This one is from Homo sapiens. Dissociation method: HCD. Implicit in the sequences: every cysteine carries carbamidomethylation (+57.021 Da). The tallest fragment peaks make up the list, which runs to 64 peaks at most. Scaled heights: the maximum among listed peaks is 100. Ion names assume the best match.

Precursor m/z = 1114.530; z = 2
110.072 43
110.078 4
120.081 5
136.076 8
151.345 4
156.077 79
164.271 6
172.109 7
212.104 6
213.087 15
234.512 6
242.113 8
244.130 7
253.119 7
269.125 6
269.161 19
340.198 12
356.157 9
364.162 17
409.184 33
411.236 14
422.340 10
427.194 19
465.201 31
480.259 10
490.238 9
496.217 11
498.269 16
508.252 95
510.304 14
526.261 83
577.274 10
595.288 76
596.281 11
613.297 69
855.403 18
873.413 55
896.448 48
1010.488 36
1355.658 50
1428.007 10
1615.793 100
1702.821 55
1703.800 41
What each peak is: 156.08 y1; 269.16 y2; 340.20 y3; 411.24 y4; 510.30 y5; 896.45 y9; 1010.49 y10; 1355.66 y13; 1615.79 y15; 1702.82 y16; 212.10 b3; 269.13 b4; 356.16 b5; 427.19 b6; 526.26 b7; 613.30 b8; 873.41 b10; 409.18 b6-H2O; 508.25 b7-H2O; 595.29 b8-H2O; 855.40 b10-H2O; 498.27 a7; 242.11 internal-PGS; 110.07 immonium H; 120.08 immonium F; 136.08 immonium Y
Peptide call: GGPGSAVSPYPTFNPSSDVAALH
How sure: very strong, 99%
Could also be: nothing close
Chemical formula: C99H146N26O33
Backbone bonds with an ion: 14 of 22
Protein match: Annexin A1 (ANXA1, P04083)
Observed mass: 2227.045 Da